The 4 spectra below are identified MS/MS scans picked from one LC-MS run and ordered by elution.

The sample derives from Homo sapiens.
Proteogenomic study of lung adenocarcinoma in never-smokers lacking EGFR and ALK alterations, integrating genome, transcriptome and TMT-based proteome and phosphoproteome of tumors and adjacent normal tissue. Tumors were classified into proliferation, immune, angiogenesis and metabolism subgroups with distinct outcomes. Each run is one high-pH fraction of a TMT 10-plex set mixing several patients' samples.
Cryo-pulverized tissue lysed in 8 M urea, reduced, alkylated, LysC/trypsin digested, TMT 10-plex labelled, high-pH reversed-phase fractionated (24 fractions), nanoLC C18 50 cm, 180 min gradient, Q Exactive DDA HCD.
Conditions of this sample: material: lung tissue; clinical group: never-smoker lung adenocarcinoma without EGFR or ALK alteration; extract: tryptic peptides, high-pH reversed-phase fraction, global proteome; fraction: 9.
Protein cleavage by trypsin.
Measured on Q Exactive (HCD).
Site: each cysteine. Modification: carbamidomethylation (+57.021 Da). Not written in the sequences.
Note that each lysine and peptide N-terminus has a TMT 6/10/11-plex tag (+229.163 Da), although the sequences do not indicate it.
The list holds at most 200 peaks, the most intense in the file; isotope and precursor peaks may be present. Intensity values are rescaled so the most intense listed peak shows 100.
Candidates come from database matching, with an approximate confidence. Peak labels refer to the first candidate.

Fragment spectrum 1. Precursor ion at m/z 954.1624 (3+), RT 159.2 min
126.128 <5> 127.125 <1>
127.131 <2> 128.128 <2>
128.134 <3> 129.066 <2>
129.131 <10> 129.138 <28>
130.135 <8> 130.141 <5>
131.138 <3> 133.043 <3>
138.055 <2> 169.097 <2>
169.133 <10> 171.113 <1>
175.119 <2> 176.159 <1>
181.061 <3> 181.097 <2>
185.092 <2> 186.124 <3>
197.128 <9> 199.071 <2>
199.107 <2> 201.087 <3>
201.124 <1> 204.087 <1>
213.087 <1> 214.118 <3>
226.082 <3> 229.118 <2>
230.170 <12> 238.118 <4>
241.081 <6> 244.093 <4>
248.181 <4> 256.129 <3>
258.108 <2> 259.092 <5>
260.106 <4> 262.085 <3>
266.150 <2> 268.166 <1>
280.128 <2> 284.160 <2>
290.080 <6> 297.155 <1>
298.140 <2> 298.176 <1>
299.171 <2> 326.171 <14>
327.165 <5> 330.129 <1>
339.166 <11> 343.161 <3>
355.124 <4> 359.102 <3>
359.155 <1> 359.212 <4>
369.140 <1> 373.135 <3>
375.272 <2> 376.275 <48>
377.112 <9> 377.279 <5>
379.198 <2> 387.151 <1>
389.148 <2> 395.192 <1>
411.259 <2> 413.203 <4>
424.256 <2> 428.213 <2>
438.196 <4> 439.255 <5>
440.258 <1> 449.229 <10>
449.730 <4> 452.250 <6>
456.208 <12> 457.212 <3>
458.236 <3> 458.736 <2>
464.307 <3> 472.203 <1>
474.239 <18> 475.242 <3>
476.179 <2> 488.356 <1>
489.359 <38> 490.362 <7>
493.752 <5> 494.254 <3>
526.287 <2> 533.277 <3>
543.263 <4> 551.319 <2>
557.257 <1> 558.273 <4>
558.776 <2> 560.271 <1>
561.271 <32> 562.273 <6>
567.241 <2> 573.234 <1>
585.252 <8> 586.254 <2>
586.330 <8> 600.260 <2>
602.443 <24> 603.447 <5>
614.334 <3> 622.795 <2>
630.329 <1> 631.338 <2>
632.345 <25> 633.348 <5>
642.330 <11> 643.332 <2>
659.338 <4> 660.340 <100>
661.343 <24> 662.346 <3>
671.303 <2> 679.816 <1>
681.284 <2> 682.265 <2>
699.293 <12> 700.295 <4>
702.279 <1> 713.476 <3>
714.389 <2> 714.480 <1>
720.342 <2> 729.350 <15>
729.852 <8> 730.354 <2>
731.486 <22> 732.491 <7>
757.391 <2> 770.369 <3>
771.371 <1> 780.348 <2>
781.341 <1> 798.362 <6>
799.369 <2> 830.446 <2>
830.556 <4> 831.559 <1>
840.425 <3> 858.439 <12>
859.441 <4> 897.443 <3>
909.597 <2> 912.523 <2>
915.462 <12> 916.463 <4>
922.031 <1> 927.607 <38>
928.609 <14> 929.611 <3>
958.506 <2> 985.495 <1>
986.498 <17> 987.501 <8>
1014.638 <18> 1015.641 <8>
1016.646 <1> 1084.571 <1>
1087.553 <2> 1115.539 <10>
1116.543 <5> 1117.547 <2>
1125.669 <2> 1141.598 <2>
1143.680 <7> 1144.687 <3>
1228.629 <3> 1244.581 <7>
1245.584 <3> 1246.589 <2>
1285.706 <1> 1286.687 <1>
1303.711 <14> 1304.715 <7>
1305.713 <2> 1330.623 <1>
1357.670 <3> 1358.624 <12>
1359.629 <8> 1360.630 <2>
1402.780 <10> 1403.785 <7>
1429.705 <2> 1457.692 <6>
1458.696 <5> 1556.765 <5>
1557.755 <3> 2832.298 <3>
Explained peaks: 376.28 is y1 +K | 489.36 is y2 +I | 602.44 is y3 +I | 731.49 is y4 +E | 830.56 is y5 +V | 927.61 is y6 +P | 464.31 is y6++ | 1014.64 is y7 +S | 1143.68 is y8 +E | 1303.71 is y9 +C | 1402.78 is y10 +V | 359.21 is b1 +E | 474.24 is b2 +D | 561.27 is b3 +S | 660.34 is b4 +V | 757.39 is b5 +P | 858.44 is b6 +T | 915.46 is b7 +G | 986.50 is b8 +A | 1115.54 is b9 +E | 1244.58 is b10 +E | 1358.62 is b11 +N | 1457.69 is b12 +V | 1556.77 is b13 +V | 713.48 is y4-H2O | 909.60 is y6-H2O | 1125.67 is y8-H2O | 1285.71 is y9-H2O | 1286.69 is y9-NH3 | 1141.60 is y19-NH3++ | 543.26 is b3-H2O | 642.33 is b4-H2O | 840.43 is b6-H2O | 897.44 is b7-H2O | 533.28 is a3 | 632.35 is a4 | 830.45 is a6 | 958.51 is a8 | 1330.62 is a11 | 1429.71 is a12 | 129.07 is internal GA | 169.13 is internal VP-CO | 171.11 is internal PT-CO | 181.10 is internal PT-H2O | 185.09 is internal SP | 186.12 is internal NV-CO | 197.13 is internal VP | 199.11 is internal PT | 201.09 is internal AE | 201.12 is internal VE-CO | 214.12 is internal NV | 226.08 is internal EN-H2O | 229.12 is internal VE | 238.12 is internal PTG-H2O | 241.08 is internal EE-H2O | 244.09 is internal EN | 256.13 is internal PTG | 258.11 is internal GAE | 259.09 is internal EE | 260.11 is internal VC | 262.09 is internal CE-CO | 266.15 is internal SVP-H2O | 284.16 is internal SVP | 290.08 is internal CE | 298.18 is internal VPT | 326.17 is internal PVE | 327.17 is internal PTGA | 330.13 is internal AEE | 343.16 is internal ENV | 355.12 is internal EEN-H2O | 359.10 is internal CES-H2O | 359.16 is internal TGAE | 373.14 is internal EEN | 377.11 is internal CES | 387.15 is internal GAEE | 389.15 is internal VCE | 413.20 is internal ESPV | 439.26 is internal PVEI | 456.21 is internal PTGAE | 472.20 is internal EENV | 476.18 is internal VCES | 585.25 is internal PTGAEE | 133.04 is imm(C(cam)) | 230.17 is whole tag | 126.13 is tag reporter | 127.13 is tag reporter | 127.13 is tag reporter | 128.13 is tag reporter | 128.13 is tag reporter | 129.13 is tag reporter | 129.14 is tag reporter | 130.14 is tag reporter | 130.14 is tag reporter | 131.14 is tag reporter | 377.28 is y1 isotope | 440.26 is internal PVEI isotope | 457.21 is internal PTGAE isotope | 475.24 is b2 isotope | 490.36 is y2 isotope | 562.27 is b3 isotope | 586.25 is internal PTGAEE isotope | 603.45 is y3 isotope | 633.35 is a4 isotope | 643.33 is b4-H2O isotope | 661.34 is b4 isotope | 662.35 is b4 2nd isotope | 714.48 is y4-H2O isotope | 732.49 is y4 isotope | 831.56 is y5 isotope | 859.44 is b6 isotope | 916.46 is b7 isotope | 928.61 is y6 isotope | 929.61 is y6 2nd isotope | 987.50 is b8 isotope | 1015.64 is y7 isotope | 1016.65 is y7 2nd isotope | 1116.54 is b9 isotope | 1117.55 is b9 2nd isotope | 1144.69 is y8 isotope | 1245.58 is b10 isotope | 1246.59 is b10 2nd isotope | 1304.72 is y9 isotope | 1305.71 is y9 2nd isotope | 1359.63 is b11 isotope | 1360.63 is b11 2nd isotope | 1403.79 is y10 isotope | 1458.70 is b12 isotope | 1557.76 is b13 isotope
Sequences that fit:
  EDSVPTGAEENVVCESPVEIIK at M+1	99%
Observed mass: 2859.465 Da (M+1 peak)

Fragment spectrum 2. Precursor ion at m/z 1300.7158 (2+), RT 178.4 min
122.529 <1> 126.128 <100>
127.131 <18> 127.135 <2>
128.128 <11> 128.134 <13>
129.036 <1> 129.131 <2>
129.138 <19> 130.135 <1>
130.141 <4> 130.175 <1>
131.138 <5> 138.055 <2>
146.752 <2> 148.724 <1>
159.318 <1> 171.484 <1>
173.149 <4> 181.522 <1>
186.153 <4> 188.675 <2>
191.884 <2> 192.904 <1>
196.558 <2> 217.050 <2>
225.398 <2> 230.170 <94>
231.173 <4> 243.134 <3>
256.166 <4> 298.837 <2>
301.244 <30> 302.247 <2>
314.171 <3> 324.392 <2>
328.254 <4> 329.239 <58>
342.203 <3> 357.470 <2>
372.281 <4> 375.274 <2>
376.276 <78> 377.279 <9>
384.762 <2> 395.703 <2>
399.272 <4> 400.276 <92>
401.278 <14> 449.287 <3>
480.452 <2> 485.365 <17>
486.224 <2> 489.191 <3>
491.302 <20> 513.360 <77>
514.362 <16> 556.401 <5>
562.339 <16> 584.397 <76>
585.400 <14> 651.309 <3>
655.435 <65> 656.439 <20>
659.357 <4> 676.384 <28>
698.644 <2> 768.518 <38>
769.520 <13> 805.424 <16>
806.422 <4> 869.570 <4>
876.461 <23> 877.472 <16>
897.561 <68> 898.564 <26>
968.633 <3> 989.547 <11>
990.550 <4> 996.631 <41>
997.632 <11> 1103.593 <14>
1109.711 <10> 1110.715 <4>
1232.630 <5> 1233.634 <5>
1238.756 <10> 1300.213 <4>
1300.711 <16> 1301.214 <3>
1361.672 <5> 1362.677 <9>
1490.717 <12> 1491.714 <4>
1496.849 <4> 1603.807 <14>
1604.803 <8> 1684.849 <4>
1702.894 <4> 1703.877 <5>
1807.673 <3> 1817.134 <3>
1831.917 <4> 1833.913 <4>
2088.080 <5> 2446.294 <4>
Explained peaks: 376.28 is y1 +K | 491.30 is y2 +D | 562.34 is y3 +A | 676.38 is y4 +N | 805.42 is y5 +E | 876.46 is y6 +A | 989.55 is y7 +L | 1103.59 is y8 +N | 1232.63 is y9 +E | 1361.67 is y10 +E | 1490.72 is y11 +E | 1603.81 is y12 +L | 1831.92 is y14 +EV | 329.24 is b1 +V | 400.28 is b2 +A | 513.36 is b3 +I | 584.40 is b4 +A | 655.44 is b5 +A | 768.52 is b6 +L | 897.56 is b7 +E | 996.63 is b8 +V | 1109.71 is b9 +L | 1238.76 is b10 +E | 1496.85 is b12 +EE | 659.36 is y4-NH3 | 1684.85 is y13-H2O | 301.24 is a1 | 372.28 is a2 | 485.37 is a3 | 556.40 is a4 | 869.57 is a7 | 968.63 is a8 | 1300.21 is p++ | 243.13 is internal LE | 256.17 is internal AIA | 314.17 is internal ALE | 342.20 is internal LEV | 486.22 is internal EENL | 230.17 is whole tag | 126.13 is tag reporter | 127.13 is tag reporter | 127.14 is tag reporter | 128.13 is tag reporter | 128.13 is tag reporter | 129.13 is tag reporter | 129.14 is tag reporter | 130.14 is tag reporter | 130.14 is tag reporter | 131.14 is tag reporter | 231.17 is whole tag isotope | 302.25 is a1 isotope | 377.28 is y1 isotope | 401.28 is b2 isotope | 514.36 is b3 isotope | 585.40 is b4 isotope | 656.44 is b5 isotope | 769.52 is b6 isotope | 806.42 is y5 isotope | 877.47 is y6 isotope | 898.56 is b7 isotope | 990.55 is y7 isotope | 997.63 is b8 isotope | 1110.72 is b9 isotope | 1233.63 is y9 isotope | 1300.71 is p++ isotope | 1301.21 is p++ 2nd isotope | 1362.68 is y10 isotope | 1491.71 is y11 isotope | 1604.80 is y12 isotope
Sequences that fit:
  VAIAALEVLEEENLAENADK at M+1	99%
Observed mass: 2599.417 Da (M+1 peak)

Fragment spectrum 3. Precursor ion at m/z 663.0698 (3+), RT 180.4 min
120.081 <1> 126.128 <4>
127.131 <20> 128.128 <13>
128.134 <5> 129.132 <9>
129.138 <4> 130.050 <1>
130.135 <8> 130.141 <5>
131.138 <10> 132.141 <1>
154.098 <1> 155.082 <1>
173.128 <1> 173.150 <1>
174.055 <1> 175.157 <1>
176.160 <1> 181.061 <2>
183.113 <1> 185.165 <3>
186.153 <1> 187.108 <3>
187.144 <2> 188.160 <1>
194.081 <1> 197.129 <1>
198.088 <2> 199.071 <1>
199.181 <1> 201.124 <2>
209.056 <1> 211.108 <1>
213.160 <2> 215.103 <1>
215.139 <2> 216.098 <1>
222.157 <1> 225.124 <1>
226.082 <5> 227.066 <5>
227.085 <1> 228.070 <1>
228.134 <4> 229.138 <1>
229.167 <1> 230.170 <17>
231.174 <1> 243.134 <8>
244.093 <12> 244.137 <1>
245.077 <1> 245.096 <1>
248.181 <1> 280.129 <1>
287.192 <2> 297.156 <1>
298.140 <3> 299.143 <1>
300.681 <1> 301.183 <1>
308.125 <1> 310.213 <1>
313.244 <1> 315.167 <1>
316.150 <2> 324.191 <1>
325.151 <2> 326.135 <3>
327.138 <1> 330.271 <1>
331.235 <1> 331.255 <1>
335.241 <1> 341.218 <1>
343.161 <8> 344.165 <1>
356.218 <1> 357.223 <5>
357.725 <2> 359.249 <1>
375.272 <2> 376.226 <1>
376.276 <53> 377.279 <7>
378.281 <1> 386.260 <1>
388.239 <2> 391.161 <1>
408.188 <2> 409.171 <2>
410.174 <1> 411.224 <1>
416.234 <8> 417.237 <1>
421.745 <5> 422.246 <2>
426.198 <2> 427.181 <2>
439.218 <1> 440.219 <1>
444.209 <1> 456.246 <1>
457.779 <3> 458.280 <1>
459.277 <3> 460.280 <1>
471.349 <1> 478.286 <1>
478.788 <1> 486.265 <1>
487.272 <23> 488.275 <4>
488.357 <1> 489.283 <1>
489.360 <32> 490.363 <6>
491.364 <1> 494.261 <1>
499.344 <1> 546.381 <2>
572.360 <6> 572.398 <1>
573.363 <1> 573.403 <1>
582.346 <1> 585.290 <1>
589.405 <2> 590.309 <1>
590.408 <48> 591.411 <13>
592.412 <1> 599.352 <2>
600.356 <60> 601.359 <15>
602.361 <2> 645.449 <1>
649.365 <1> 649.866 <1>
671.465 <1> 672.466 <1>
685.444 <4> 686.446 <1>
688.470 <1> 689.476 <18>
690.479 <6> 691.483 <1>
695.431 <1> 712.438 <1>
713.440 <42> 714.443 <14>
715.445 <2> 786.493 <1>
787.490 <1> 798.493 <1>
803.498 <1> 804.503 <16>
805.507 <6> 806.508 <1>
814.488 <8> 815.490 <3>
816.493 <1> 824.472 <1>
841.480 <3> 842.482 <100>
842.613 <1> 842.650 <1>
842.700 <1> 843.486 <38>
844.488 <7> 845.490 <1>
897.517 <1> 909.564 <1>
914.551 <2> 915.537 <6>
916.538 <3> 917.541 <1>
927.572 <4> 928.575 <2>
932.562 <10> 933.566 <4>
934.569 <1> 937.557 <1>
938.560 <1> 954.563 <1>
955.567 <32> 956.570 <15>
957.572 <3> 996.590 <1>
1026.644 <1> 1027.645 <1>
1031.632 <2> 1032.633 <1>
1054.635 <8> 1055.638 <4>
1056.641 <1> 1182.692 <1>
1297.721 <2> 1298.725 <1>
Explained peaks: 376.28 is y1 +K | 489.36 is y2 +L | 590.41 is y3 +T | 689.48 is y4 +V | 804.50 is y5 +D | 932.56 is y6 +Q | 1031.63 is y7 +V | 287.19 is b1 +G | 416.23 is b2 +E | 487.27 is b3 +A | 600.36 is b4 +L | 713.44 is b5 +L | 842.48 is b6 +E | 955.57 is b7 +L | 1054.64 is b8 +V | 1182.69 is b9 +Q | 1297.72 is b10 +D | 359.25 is y1-NH3 | 471.35 is y2-H2O | 572.40 is y3-H2O | 671.47 is y4-H2O | 786.49 is y5-H2O | 914.55 is y6-H2O | 915.54 is y6-NH3 | 457.78 is y6-H2O++ | 582.35 is b4-H2O | 695.43 is b5-H2O | 824.47 is b6-H2O | 937.56 is b7-H2O | 388.24 is a2 | 459.28 is a3 | 572.36 is a4 | 685.44 is a5 | 814.49 is a6 | 927.57 is a7 | 1026.64 is a8 | 173.13 is internal VT-CO | 183.11 is internal VT-H2O | 185.17 is internal LV-CO | 187.11 is internal DV-CO | 187.14 is internal TL-CO | 197.13 is internal TL-H2O | 201.12 is internal VT | 213.16 is internal LV | 215.10 is internal DV | 215.14 is internal TL | 216.10 is internal QD-CO | 225.12 is internal LE-H2O | 228.13 is internal VQ | 243.13 is internal LE | 244.09 is internal QD | 298.14 is internal DVT-H2O | 316.15 is internal DVT | 341.22 is internal LVQ | 343.16 is internal VQD | 356.22 is internal LLE | 444.21 is internal QDVT | 456.25 is internal LVQD | 230.17 is whole tag | 126.13 is tag reporter | 127.13 is tag reporter | 128.13 is tag reporter | 128.13 is tag reporter | 129.13 is tag reporter | 129.14 is tag reporter | 130.14 is tag reporter | 130.14 is tag reporter | 131.14 is tag reporter | 132.14 is tag reporter isotope | 229.14 is internal VQ isotope | 231.17 is whole tag isotope | 244.14 is internal LE isotope | 245.10 is internal QD isotope | 299.14 is internal DVT-H2O isotope | 344.17 is internal VQD isotope | 377.28 is y1 isotope | 378.28 is y1 2nd isotope | 417.24 is b2 isotope | 458.28 is y6-H2O++ isotope | 460.28 is a3 isotope | 488.28 is b3 isotope | 489.28 is b3 2nd isotope | 490.36 is y2 isotope | 491.36 is y2 2nd isotope | 573.36 is a4 isotope | 573.40 is y3-H2O isotope | 591.41 is y3 isotope | 592.41 is y3 2nd isotope | 601.36 is b4 isotope | 602.36 is b4 2nd isotope | 672.47 is y4-H2O isotope | 686.45 is a5 isotope | 690.48 is y4 isotope | 691.48 is y4 2nd isotope | 714.44 is b5 isotope | 715.45 is b5 2nd isotope | 787.49 is y5-H2O isotope | 805.51 is y5 isotope | 806.51 is y5 2nd isotope | 815.49 is a6 isotope | 816.49 is a6 2nd isotope | 916.54 is y6-NH3 isotope | 917.54 is y6-NH3 2nd isotope | 928.58 is a7 isotope | 933.57 is y6 isotope | 934.57 is y6 2nd isotope | 938.56 is b7-H2O isotope | 956.57 is b7 isotope | 957.57 is b7 2nd isotope | 1027.65 is a8 isotope | 1032.63 is y7 isotope | 1055.64 is b8 isotope | 1056.64 is b8 2nd isotope | 1298.73 is b10 isotope
Sequences that fit:
  GEALLELVQDVTLK at M+1	99%
Observed mass: 1986.188 Da (M+1 peak)

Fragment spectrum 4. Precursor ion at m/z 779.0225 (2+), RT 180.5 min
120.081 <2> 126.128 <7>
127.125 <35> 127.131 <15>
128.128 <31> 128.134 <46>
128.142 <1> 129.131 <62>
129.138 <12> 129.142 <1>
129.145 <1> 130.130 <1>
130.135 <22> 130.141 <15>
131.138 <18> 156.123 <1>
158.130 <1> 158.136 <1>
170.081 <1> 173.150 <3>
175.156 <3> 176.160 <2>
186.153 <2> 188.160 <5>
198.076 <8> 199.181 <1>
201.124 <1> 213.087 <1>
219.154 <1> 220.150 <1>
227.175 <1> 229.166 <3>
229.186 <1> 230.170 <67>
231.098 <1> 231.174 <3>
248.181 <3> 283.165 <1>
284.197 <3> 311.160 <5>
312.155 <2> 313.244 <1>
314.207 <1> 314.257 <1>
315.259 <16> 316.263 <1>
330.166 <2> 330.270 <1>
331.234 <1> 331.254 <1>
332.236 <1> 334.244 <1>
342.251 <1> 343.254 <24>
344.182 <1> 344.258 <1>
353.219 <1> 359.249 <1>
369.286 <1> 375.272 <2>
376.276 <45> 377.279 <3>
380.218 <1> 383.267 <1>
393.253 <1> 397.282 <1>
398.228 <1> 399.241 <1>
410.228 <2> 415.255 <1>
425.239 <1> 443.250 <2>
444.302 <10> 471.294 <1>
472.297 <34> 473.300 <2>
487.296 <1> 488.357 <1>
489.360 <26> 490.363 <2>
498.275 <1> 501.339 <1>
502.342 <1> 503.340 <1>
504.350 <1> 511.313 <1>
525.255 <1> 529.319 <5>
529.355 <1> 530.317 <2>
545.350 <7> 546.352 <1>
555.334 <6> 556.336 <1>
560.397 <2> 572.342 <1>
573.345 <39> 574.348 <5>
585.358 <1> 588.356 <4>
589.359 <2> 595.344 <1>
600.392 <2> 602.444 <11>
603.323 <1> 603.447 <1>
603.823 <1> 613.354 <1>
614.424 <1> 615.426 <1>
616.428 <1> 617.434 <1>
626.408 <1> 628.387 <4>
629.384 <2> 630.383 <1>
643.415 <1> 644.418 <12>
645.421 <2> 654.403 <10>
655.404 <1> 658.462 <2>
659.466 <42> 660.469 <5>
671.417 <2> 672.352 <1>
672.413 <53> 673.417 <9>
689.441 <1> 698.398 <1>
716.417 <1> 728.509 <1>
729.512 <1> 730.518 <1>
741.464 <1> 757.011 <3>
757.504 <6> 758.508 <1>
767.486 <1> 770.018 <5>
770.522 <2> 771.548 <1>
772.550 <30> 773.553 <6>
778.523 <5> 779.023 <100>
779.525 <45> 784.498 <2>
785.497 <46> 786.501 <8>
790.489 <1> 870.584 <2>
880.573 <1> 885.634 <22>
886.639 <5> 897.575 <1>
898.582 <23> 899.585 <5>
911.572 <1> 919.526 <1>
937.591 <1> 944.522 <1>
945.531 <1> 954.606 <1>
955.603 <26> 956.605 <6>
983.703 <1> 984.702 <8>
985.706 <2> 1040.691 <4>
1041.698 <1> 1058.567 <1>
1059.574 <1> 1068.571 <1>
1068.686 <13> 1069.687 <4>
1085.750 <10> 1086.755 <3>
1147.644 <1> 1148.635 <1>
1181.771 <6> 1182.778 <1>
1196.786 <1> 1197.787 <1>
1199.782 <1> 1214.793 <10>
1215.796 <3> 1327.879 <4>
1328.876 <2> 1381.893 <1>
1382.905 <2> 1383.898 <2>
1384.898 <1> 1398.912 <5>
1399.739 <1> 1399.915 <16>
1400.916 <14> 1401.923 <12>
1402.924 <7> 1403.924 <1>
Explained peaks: 376.28 is y1 +K | 489.36 is y2 +L | 602.44 is y3 +L | 659.47 is y4 +G | 772.55 is y5 +L | 885.63 is y6 +I | 984.70 is y7 +V | 1085.75 is y8 +T | 1214.79 is y9 +E | 343.25 is b1 +L | 472.30 is b2 +E | 573.35 is b3 +T | 672.41 is b4 +V | 785.50 is b5 +I | 898.58 is b6 +L | 955.60 is b7 +G | 1068.69 is b8 +L | 1181.77 is b9 +L | 359.25 is y1-NH3 | 1196.79 is y9-H2O | 555.33 is b3-H2O | 654.40 is b4-H2O | 767.49 is b5-H2O | 880.57 is b6-H2O | 937.59 is b7-H2O | 315.26 is a1 | 444.30 is a2 | 545.35 is a3 | 644.42 is a4 | 757.50 is a5 | 870.58 is a6 | 1040.69 is a8 | 770.02 is p-H2O++ | 779.02 is p++ | 199.18 is internal IL-CO | 201.12 is internal TV | 213.09 is internal ET-H2O | 227.18 is internal IL | 231.10 is internal ET | 284.20 is internal ILG | 312.16 is internal ETV-H2O | 314.21 is internal TVI | 330.17 is internal ETV | 383.27 is internal VILG | 397.28 is internal ILGL | 443.25 is internal ETVI | 230.17 is whole tag | 126.13 is tag reporter | 127.13 is tag reporter | 127.13 is tag reporter | 128.13 is tag reporter | 128.13 is tag reporter | 128.14 is tag reporter | 129.13 is tag reporter | 129.14 is tag reporter | 129.14 is tag reporter | 129.15 is tag reporter | 130.13 is tag reporter | 130.14 is tag reporter | 130.14 is tag reporter | 131.14 is tag reporter | 231.17 is whole tag isotope | 316.26 is a1 isotope | 344.26 is b1 isotope | 377.28 is y1 isotope | 473.30 is b2 isotope | 490.36 is y2 isotope | 546.35 is a3 isotope | 556.34 is b3-H2O isotope | 574.35 is b3 isotope | 603.45 is y3 isotope | 645.42 is a4 isotope | 655.40 is b4-H2O isotope | 660.47 is y4 isotope | 673.42 is b4 isotope | 758.51 is a5 isotope | 770.52 is p-H2O++ isotope | 773.55 is y5 isotope | 779.53 is p++ isotope | 786.50 is b5 isotope | 886.64 is y6 isotope | 899.59 is b6 isotope | 956.61 is b7 isotope | 985.71 is y7 isotope | 1041.70 is a8 isotope | 1069.69 is b8 isotope | 1086.76 is y8 isotope | 1182.78 is b9 isotope | 1197.79 is y9-H2O isotope | 1215.80 is y9 isotope
Sequences that fit:
  LETVILGLLK	99%
Observed mass: 1556.030 Da